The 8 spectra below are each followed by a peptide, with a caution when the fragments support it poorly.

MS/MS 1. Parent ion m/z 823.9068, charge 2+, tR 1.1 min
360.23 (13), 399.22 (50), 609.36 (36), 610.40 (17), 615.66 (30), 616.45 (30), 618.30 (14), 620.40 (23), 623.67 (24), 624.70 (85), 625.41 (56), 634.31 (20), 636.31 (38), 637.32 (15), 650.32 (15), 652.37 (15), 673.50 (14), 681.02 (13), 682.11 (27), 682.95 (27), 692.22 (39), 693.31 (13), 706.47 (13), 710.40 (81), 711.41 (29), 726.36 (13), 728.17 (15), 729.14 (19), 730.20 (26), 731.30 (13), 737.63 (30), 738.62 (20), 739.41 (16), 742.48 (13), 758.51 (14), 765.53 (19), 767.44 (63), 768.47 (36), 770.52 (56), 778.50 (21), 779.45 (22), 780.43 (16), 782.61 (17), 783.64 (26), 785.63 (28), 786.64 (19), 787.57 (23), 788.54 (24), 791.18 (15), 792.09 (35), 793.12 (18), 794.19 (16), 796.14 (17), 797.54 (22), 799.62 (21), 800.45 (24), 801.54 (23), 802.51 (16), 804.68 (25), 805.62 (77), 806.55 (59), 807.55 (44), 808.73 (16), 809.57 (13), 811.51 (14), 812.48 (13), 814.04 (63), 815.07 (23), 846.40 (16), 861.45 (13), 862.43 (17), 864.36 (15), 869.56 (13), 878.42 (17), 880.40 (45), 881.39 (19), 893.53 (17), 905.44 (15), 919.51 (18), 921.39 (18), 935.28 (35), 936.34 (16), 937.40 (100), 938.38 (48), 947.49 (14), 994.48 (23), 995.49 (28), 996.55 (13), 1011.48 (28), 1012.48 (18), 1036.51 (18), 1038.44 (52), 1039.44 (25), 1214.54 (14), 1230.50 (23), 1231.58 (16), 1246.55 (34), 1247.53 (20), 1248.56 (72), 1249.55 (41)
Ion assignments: y8 = 937.40, y11^2 = 624.70, b7 = 710.40, y11 = 1248.56, b8 = 767.44, y9 = 1038.44, b4 = 399.22, y8 iso1 = 938.38, y7 = 880.40, y11 iso1 = 1249.55, y5 = 636.31, b8 iso1 = 768.47, b6 = 609.36, b7 iso1 = 711.41, b10 = 1011.48, y9 iso1 = 1039.44, y7 iso1 = 881.39, b10 iso1 = 1012.48, b6 iso1 = 610.40, y5 iso1 = 637.32, y5-H2O = 618.30, y3 = 360.23
Shortlist:
1. VALDPLTGPM[+15.9949]P[+15.9949]YQGR	likely, 70%

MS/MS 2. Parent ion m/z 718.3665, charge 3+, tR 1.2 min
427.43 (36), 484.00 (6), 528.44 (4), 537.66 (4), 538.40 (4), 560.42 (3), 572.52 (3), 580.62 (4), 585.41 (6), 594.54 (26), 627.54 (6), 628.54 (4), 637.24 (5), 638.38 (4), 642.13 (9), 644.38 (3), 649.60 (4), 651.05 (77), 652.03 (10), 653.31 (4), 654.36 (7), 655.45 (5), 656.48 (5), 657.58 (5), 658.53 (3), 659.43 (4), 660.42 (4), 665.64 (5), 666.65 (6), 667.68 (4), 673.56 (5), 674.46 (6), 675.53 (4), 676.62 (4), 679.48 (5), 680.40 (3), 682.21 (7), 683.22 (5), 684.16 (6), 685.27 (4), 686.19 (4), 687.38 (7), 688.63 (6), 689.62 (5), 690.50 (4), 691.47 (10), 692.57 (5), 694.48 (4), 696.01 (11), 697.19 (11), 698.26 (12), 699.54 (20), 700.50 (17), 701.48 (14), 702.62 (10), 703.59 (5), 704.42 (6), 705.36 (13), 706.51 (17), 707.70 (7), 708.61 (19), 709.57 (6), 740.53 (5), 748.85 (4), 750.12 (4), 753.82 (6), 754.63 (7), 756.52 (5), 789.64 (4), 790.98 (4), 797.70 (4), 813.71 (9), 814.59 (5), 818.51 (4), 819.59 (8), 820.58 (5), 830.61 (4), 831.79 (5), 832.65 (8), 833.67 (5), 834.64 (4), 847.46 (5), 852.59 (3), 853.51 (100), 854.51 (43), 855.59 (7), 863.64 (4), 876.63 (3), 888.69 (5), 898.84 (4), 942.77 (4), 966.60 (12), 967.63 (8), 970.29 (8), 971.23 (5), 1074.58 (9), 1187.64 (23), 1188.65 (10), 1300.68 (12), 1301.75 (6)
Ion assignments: y7 = 853.51, b12^2 = 651.05, y7 iso1 = 854.51, y7^2 = 427.43, b11^2 = 594.54, b11 = 1187.64, b13^2 = 699.54, y8 = 966.60, b12 = 1300.68, b11 iso1 = 1188.65, b10 = 1074.58, b12-H2O^2 = 642.13, y8 iso1 = 967.63, b12 iso1 = 1301.75, y6 = 756.52, y5 = 659.43
Shortlist:
1. SLTEQGVTQ[+0.9840]EIIPPYYSVK	possible, 40%
2. SLTEQ[+0.9840]GVTQEIIPPYYSVK	unlikely, 30%
Localization is not certain.

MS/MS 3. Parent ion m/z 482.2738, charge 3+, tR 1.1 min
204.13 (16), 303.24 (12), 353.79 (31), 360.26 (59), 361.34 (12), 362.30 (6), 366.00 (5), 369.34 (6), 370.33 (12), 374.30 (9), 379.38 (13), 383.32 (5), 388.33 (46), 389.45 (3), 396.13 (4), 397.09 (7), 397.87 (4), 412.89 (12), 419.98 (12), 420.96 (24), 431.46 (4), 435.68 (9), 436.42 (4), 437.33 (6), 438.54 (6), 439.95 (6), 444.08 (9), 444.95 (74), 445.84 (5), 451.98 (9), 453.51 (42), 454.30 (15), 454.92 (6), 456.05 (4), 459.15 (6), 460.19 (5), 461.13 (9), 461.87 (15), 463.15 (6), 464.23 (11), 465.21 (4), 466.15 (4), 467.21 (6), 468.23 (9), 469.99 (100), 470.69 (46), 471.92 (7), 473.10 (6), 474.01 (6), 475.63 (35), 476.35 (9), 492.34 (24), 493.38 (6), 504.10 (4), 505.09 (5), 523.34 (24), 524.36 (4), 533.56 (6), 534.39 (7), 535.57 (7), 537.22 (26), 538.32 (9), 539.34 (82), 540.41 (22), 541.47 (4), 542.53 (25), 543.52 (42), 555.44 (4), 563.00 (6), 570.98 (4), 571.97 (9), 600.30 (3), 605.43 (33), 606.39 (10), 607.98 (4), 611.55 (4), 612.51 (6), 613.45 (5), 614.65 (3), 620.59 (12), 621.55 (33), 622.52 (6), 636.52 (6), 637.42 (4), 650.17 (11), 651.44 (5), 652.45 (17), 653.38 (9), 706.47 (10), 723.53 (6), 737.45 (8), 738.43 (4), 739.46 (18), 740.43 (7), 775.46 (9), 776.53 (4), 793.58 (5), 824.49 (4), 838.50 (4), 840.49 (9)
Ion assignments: no ion series assigned
Shortlist: unidentified

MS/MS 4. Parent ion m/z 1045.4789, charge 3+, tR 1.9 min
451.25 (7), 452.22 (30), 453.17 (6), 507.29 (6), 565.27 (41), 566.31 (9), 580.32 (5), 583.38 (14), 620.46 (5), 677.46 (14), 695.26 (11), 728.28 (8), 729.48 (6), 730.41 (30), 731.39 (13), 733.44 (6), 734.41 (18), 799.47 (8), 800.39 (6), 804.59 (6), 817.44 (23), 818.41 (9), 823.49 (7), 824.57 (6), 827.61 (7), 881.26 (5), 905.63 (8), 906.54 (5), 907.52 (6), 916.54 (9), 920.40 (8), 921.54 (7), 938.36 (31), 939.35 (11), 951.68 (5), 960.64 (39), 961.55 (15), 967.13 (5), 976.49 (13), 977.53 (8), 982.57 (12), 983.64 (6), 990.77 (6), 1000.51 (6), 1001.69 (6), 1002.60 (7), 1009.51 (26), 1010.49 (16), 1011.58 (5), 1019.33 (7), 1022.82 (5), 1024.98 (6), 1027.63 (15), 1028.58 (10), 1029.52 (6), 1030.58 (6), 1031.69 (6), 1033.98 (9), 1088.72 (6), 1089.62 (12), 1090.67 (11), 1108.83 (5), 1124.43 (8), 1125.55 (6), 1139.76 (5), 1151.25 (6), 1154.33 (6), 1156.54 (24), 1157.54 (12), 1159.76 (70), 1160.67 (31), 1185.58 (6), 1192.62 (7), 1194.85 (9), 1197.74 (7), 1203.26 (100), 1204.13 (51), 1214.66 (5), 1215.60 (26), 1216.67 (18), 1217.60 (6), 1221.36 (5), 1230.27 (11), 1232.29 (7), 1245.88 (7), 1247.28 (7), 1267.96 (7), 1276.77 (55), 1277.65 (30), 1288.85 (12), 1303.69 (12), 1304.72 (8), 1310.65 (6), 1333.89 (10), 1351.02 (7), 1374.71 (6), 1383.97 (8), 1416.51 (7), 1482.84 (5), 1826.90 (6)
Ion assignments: y21^2 = 1203.26, y20^2 = 1159.76, y22^2 = 1276.77, b6-H2O = 565.27, y16^2 = 960.64, y7 = 938.36, b7 = 730.41, b5-H2O = 452.22, y8 = 1009.51, b12 = 1215.60, y9 = 1156.54, b8 = 817.44, b12 iso1 = 1216.67, y8 iso1 = 1010.49, b6 = 583.38, b7 iso1 = 731.39, y10 = 1303.69, y9 iso1 = 1157.54, y5 = 695.26, y7 iso1 = 939.35, b6-H2O iso1 = 566.31, b18^2 = 916.54, b8 iso1 = 818.41, y10 iso1 = 1304.72, b8-H2O = 799.47, y24^2 = 1383.97, y7-H2O = 920.40, y3 = 451.25, b5-H2O iso1 = 453.17, b18-H2O^2 = 907.52, y4 = 580.32, b15 = 1482.84
Shortlist:
1. [+26.0157]-GGDITLFSPSDVPGLYDAFFADQDEFER	probable, 90%

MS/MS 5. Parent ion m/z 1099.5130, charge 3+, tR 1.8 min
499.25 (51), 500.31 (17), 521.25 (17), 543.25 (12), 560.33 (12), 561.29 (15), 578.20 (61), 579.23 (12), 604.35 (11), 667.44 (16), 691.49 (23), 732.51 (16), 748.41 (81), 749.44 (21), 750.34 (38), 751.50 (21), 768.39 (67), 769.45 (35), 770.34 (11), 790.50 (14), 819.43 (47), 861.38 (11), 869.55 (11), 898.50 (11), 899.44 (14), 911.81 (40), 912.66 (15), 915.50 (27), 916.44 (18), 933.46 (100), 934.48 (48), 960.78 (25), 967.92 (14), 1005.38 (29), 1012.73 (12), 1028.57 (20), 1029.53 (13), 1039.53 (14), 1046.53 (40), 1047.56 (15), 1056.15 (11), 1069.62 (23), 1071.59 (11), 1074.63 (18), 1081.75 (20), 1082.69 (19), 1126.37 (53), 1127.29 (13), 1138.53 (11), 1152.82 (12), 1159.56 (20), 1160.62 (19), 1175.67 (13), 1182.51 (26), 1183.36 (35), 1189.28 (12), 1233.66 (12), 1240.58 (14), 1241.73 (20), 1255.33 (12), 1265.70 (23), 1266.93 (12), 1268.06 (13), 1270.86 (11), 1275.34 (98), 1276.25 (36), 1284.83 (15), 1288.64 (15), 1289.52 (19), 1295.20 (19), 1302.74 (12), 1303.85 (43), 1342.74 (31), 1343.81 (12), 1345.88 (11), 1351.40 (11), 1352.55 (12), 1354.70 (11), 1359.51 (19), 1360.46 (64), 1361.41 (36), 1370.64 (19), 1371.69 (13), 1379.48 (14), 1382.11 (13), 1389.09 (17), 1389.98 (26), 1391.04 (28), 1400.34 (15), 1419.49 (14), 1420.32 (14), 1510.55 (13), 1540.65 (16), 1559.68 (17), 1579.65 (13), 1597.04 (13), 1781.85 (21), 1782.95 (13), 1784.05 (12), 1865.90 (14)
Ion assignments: no ion series assigned
Shortlist: not identified

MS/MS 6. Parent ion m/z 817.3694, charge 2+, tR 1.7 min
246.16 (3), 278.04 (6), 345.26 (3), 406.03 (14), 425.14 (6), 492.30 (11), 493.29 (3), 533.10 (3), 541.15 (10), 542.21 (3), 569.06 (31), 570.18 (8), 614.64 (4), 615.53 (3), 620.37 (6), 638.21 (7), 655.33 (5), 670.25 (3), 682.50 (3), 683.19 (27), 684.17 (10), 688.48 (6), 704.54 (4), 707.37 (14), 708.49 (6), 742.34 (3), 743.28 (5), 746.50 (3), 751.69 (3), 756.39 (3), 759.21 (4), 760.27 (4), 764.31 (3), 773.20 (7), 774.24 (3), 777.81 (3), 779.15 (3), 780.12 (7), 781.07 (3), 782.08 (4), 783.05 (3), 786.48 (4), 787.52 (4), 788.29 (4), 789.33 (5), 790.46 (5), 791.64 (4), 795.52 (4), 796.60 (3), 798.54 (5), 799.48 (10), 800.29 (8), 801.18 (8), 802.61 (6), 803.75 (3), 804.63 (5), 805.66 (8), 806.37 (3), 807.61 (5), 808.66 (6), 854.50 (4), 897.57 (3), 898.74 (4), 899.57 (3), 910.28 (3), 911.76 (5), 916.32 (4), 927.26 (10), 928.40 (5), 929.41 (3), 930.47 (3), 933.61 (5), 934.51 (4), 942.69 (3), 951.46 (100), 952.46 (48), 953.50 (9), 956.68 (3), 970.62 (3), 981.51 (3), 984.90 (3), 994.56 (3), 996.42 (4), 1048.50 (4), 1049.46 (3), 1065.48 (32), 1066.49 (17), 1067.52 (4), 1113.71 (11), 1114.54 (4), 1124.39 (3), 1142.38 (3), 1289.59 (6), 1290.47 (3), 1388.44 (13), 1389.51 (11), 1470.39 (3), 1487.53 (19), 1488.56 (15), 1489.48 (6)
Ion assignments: y8 = 951.46, y8 iso1 = 952.46, y9 = 1065.48, b4 = 569.06, b5 = 683.19, b12 = 1487.53, y9 iso1 = 1066.49, b12 iso1 = 1488.56, y6 = 707.37, b3 = 406.03, b11 = 1388.44, y4 = 492.30, b11 iso1 = 1389.51, b7 = 927.26, b5 iso1 = 684.17, a4 = 541.15, b4 iso1 = 570.18, b6 = 780.12, y5 = 620.37, y6 iso1 = 708.49, b7 iso1 = 928.40, y9-NH3 = 1048.50, y7 = 854.50, b6 iso1 = 781.07, y3 = 345.26, y4 iso1 = 493.29, b7-NH3 = 910.28, b9 = 1142.38, y2 = 246.16, y9-NH3 iso1 = 1049.46, b9-H2O = 1124.39
Shortlist:
1. C[+39.9949]DFYNPFSQFVVK	likely, 70%

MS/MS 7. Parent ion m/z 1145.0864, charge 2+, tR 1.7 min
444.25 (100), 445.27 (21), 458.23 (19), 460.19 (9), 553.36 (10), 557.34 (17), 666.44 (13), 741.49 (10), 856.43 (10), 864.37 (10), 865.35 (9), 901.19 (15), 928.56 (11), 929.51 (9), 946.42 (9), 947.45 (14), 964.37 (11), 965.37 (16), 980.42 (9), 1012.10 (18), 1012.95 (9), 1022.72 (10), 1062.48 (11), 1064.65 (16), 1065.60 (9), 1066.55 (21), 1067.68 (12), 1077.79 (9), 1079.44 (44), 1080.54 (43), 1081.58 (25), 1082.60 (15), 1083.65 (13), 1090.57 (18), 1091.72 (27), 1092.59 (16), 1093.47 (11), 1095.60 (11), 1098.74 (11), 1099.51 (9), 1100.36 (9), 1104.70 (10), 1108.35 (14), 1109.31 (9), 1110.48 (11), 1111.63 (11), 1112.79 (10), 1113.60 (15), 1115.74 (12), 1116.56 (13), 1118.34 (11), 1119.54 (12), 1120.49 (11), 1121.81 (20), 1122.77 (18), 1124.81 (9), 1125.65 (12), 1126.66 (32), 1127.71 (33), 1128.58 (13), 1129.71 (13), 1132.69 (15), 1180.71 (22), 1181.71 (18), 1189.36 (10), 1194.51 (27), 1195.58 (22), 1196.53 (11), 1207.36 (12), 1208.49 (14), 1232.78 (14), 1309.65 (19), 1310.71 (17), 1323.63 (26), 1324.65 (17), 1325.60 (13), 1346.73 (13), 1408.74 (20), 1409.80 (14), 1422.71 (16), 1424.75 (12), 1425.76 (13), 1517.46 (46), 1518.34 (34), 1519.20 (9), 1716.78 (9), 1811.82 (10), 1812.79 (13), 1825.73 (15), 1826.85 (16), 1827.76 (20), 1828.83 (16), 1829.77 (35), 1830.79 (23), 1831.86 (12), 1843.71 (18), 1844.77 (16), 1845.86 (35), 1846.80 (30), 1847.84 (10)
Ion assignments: y4 = 444.25, b16 = 1845.86, b16 iso1 = 1846.80, y4 iso1 = 445.27, y5 = 557.34, y10-H2O = 1064.65, b8-NH3 = 947.45, y13 iso1 = 1425.76, b10 = 1207.36, y13 = 1424.75, b8 = 964.37, y7 = 741.49, y8 = 856.43, y10-H2O iso1 = 1065.60, b8-H2O = 946.42
Shortlist:
1. INTQC[+57.0215]TFVENP[+15.9949]LDALIPSLK	possible, 40%

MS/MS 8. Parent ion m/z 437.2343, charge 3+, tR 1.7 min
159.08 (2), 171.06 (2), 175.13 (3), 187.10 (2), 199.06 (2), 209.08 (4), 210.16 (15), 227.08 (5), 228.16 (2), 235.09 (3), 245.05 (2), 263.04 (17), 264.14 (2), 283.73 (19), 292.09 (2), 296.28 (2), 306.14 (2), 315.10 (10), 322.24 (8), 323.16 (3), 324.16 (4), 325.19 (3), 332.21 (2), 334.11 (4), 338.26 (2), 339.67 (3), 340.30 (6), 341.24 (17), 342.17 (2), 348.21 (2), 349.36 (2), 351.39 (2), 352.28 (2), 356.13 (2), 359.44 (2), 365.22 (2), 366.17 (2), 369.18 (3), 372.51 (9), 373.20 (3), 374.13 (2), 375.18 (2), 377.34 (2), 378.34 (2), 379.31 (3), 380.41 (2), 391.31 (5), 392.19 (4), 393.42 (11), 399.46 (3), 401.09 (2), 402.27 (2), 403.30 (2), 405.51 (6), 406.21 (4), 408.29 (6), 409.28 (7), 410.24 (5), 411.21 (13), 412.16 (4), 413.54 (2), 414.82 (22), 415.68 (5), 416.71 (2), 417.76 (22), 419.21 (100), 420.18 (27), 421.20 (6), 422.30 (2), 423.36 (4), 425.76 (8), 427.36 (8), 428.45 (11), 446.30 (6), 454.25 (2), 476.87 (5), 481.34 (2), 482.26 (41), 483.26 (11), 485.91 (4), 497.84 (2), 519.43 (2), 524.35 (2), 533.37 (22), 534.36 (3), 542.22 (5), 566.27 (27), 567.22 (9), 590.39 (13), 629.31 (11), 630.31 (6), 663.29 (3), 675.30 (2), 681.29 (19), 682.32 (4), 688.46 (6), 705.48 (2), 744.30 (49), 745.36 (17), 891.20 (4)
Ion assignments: y3 = 419.21, b7 = 744.30, b5 = 482.26, y3 iso1 = 420.18, y4 = 566.27, y6^2 = 414.82, y9-H2O^2 = 533.37, y4^2 = 283.73, y5 = 681.29, b7 iso1 = 745.36, y5^2 = 341.24, y3^2 = 210.16, b4 = 411.21, b5 iso1 = 483.26, b6 = 629.31, b6^2 = 315.10, b7^2 = 372.51, y4 iso1 = 567.22, y2 = 322.24, b2 = 227.08, y9^2 = 542.22, y5 iso1 = 682.32, b2-H2O = 209.08, b4 iso1 = 412.16, y1 = 175.13
Shortlist:
1. [+42.0106]-ALLAAFDFPFR	probable, 90%

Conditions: The study profiles the proteome of Salmonella enterica serovar Typhimurium cells infected with the giant phage SPN3US. It compares them with an uninfected culture at 20 minutes post infection. Each sample's gel lane was cut into six slices that were analysed separately. Digestion enzyme: trypsin. Source instrument: LTQ Orbitrap Velos. Expect fragment mass errors of up to 0.5 m/z.